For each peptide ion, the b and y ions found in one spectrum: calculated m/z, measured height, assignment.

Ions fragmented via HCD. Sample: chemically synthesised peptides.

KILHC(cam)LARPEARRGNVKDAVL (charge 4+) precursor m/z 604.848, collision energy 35
(132.102,26) <y1>
(231.170,6) <y2>
(242.186,8) <b2>
(355.270,4) <b3>
(492.329,2) <b4>
(496.795,4) <b8++>
(599.854,18) <y11++>
(609.842,5) <b10++>
(624.688,4) <b16+++>
(642.355,7) <y17+++>
(667.386,13) <b17+++>
(688.041,47) <y18+++>
(705.729,32) <b18+++>
(723.412,8) <b12++>
(725.736,100) <y19+++>
(729.408,12) <b19+++>
(762.431,9) <b20+++>
(763.430,51) <y20+++>
(963.029,6) <y17++>

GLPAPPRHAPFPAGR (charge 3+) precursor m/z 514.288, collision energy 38
(171.113,10) <b2>
(175.119,27) <y1>
(200.619,2) <y4++>
(232.140,4) <y2>
(268.166,4) <b3>
(400.230,32) <y4>
(413.738,2) <b8++>
(504.778,6) <y9++>
(547.299,6) <y5>
(553.304,29) <y10++>
(601.831,100) <y11++>
(637.349,43) <y12++>
(644.352,23) <y6>
(685.876,49) <y13++>
(715.389,8) <y7>
(852.448,17) <y8>

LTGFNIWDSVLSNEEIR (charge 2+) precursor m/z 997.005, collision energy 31
(175.119,11) <y1>
(215.139,7) <b2>
(272.160,3) <b3>
(288.203,14) <y2>
(417.246,6) <y3>
(533.272,20) <b5>
(546.288,4) <y4>
(646.356,9) <b6>
(660.331,7) <y5>
(674.331,3) <y11++>
(747.363,28) <y6>
(832.435,2) <b7>
(860.447,34) <y7>
(959.516,13) <y8>
(1034.494,2) <b9>
(1046.548,46) <y9>
(1133.563,2) <b10>
(1161.575,50) <y10>
(1347.654,100) <y11>
(1460.738,18) <y12>
(1574.781,15) <y13>
(1778.871,3) <y15>

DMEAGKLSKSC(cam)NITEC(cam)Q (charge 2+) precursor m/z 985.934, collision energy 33
(147.076,60) <y1>
(247.075,43) <b2>
(307.107,100) <y2>
(376.117,62) <b3>
(436.150,6) <y3>
(447.154,16) <b4>
(504.176,19) <b5>
(537.197,14) <y4>
(632.271,8) <b6>
(661.297,7) <b12++>
(745.355,30) <b7>
(798.379,7) <y14++>
(832.387,17) <b8>
(912.900,8) <b16++>
(1226.514,10) <y10>
(1321.588,10) <b12>
(1339.598,8) <y11>
(1434.672,10) <b13>

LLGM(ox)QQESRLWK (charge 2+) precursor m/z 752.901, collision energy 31
(147.113,42) <y1>
(227.175,35) <b2>
(284.197,35) <b3>
(333.192,46) <y2>
(431.232,15) <b4>
(446.276,12) <y3>
(530.266,23) <b9++>
(537.788,12) <y8++>
(559.291,4) <b5>
(586.808,19) <b10++>
(602.377,12) <y4>
(611.306,19) <y9++>
(639.817,100) <y10++>
(679.848,12) <b11++>
(687.349,8) <b6>
(689.409,42) <y5>
(696.359,54) <y11++>
(816.392,4) <b7>
(818.452,42) <y6>
(946.510,50) <y7>
(1059.525,15) <b9>
(1074.569,42) <y8>
(1172.609,23) <b10>
(1221.604,4) <y9>
(1278.626,38) <y10>
(1358.688,15) <b11>

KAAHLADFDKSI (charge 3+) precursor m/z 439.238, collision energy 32
(110.071,38) <imm. H>
(132.102,53) <y1>
(200.139,4) <b2>
(204.621,13) <b4++>
(219.134,36) <y2>
(261.163,20) <b5++>
(271.176,4) <b3>
(296.682,9) <b6++>
(347.229,20) <y3>
(354.195,9) <b7++>
(408.235,100) <b4>
(427.730,2) <b8++>
(462.256,11) <y4>
(485.243,7) <b9++>
(521.319,9) <b5>
(523.269,7) <y9++>
(592.357,4) <b6>
(592.807,7) <b11++>
(594.306,9) <y11++>
(609.324,13) <y5>
(707.383,9) <b7>
(724.351,13) <y6>
(795.388,16) <y7>
(854.452,2) <b8>
(908.472,4) <y8>
(969.479,9) <b9>

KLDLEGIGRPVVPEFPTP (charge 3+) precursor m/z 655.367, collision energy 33
(116.071,100) <y1>
(217.118,7) <y2>
(242.186,5) <b2>
(314.171,17) <y3>
(357.213,9) <b3>
(461.239,1) <y4>
(470.297,4) <b4>
(491.788,2) <b9++>
(540.314,2) <b10++>
(589.848,10) <b11++>
(599.340,7) <b5>
(639.382,46) <b12++>
(654.869,2) <y12++>
(656.361,2) <b6>
(687.909,8) <b13++>
(752.430,90) <b14++>
(769.445,7) <b7>
(825.964,60) <b15++>
(826.467,44) <b8>
(874.491,5) <b16++>
(925.015,8) <b17++>
(982.568,4) <b9>
(1178.689,6) <b11>
(1277.758,16) <b12>
(1503.853,2) <b14>

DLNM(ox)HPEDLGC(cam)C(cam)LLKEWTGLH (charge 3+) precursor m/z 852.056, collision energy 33
(156.077,100) <y1>
(229.118,6) <b2>
(269.161,7) <y2>
(326.182,10) <y3>
(343.161,11) <b3>
(427.230,10) <y4>
(435.727,4) <y7++>
(490.197,6) <b4>
(492.269,1) <y8++>
(541.235,1) <b9++>
(569.745,2) <b10++>
(613.309,8) <y5>
(627.255,9) <b5>
(649.761,1) <b11++>
(729.776,2) <b12++>
(737.352,3) <y12++>
(742.352,10) <y6>
(793.895,4) <y13++>
(851.408,1) <y14++>
(870.447,11) <y7>
(915.929,1) <y15++>
(964.456,15) <y16++>
(968.378,3) <b8>
(983.531,6) <y8>
(1032.985,2) <y17++>
(1081.462,2) <b9>
(1096.615,2) <y9>
(1138.483,2) <b10>

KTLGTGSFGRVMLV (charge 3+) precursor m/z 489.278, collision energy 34
(118.086,100) <y1>
(230.150,13) <b2>
(231.170,30) <y2>
(343.234,7) <b3>
(400.255,5) <b4>
(411.239,2) <y7++>
(501.303,8) <b5>
(503.277,46) <b10++>
(552.812,60) <b11++>
(558.325,12) <b6>
(617.380,4) <y5>
(618.332,97) <b12++>
(618.842,57) <y12++>
(645.357,14) <b7>
(674.402,51) <y6>
(674.874,26) <b13++>
(821.470,21) <y7>
(849.446,3) <b9>
(908.502,4) <y8>
(1235.656,4) <b12>

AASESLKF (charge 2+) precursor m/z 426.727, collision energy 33
(143.081,84) <b2>
(166.086,50) <y1>
(230.114,7) <b3>
(294.181,100) <y2>
(407.265,12) <y3>
(494.297,44) <y4>
(623.340,15) <y5>
(687.367,5) <b7>
(710.372,70) <y6>
(781.409,23) <y7>

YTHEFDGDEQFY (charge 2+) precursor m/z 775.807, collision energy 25
(182.081,27) <y1>
(265.118,1) <b2>
(329.150,63) <y2>
(402.177,4) <b3>
(457.208,4) <y3>
(483.185,7) <b8++>
(531.220,9) <b4>
(547.707,19) <b9++>
(611.736,45) <b10++>
(678.288,10) <b5>
(685.270,21) <b11++>
(758.299,3) <y6>
(793.315,12) <b6>
(850.337,6) <b7>
(965.364,27) <b8>
(1094.406,33) <b9>
(1222.465,100) <b10>
(1369.533,11) <b11>

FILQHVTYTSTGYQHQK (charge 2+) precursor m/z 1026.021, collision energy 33
(261.160,59) <b2>
(275.171,16) <y2>
(374.244,22) <b3>
(412.230,51) <y3>
(502.302,14) <b4>
(540.289,11) <y4>
(639.361,62) <b5>
(738.430,57) <b6>
(760.374,19) <y6>
(775.373,32) <y13++>
(839.477,14) <b7>
(861.421,16) <y7>
(888.939,8) <b15++>
(895.945,16) <y15++>
(948.453,19) <y8>
(952.968,16) <b16++>
(1002.541,8) <b8>
(1049.501,32) <y9>
(1103.588,8) <b9>
(1212.564,32) <y10>
(1313.612,100) <y11>
(1412.680,54) <y12>
(1549.739,35) <y13>

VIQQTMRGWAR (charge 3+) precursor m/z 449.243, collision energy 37
(175.119,46) <y1>
(213.160,7) <b2>
(246.156,7) <y2>
(323.183,4) <y5++>
(388.703,6) <y6++>
(432.235,4) <y3>
(439.227,10) <y7++>
(489.257,27) <y4>
(503.256,24) <y8++>
(567.285,100) <y9++>
(586.306,2) <b10++>
(623.827,41) <y10++>
(877.446,2) <y7>

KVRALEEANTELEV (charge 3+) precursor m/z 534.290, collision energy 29
(118.086,43) <y1>
(247.129,8) <y2>
(360.213,3) <y3>
(413.743,1) <b7++>
(449.261,4) <b8++>
(506.283,14) <b9++>
(556.807,30) <b10++>
(568.393,1) <b5>
(621.328,100) <b11++>
(677.870,45) <b12++>
(697.436,5) <b6>
(742.391,25) <b13++>
(826.478,4) <b7>
(897.515,4) <b8>
(1011.558,4) <b9>
(1241.648,3) <b11>